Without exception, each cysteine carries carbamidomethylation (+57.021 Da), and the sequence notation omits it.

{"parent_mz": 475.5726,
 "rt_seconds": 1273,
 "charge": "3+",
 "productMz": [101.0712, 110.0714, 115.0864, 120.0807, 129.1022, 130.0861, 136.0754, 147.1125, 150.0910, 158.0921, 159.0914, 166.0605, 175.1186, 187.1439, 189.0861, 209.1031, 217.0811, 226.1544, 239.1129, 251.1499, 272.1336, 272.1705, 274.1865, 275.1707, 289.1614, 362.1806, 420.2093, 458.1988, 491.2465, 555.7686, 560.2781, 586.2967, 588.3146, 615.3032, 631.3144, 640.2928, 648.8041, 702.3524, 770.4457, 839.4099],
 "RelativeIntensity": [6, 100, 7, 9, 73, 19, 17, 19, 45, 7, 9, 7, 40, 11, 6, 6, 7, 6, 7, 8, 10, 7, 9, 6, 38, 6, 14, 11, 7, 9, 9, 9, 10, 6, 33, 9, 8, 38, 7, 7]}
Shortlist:
#1 KWEAAHAAEQQR (0.99)
PTMs: none
Error: +0.2 ppm
Matched intensity: 50%
Cleavages seen: 8 of 11
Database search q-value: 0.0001
Measured neutral mass: 1423.696 Da
Peak assignments: y1 175.12, y4 560.28, y5 631.31, y6 702.35, y7 839.41, y7(2+) 420.21, y9(2+) 491.25, y10(2+) 555.77, y11(2+) 648.80, b2(2+) 158.09, b5 586.30, b6(2+) 362.18, y11-NH3(2+) 640.29, int(AH) 209.10, int(WEAA) 458.20, imm. Q 101.07, imm. H 110.07, imm. W 159.09

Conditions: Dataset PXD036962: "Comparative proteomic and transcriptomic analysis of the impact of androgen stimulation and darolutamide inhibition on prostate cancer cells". This one is from Homo sapiens. Recorded for this sample: strain: VCaP; material: prostate cancer cell line. The proteins had been digested by trypsin. The instrument was Q Exactive Plus, and the fragmentation method was HCD.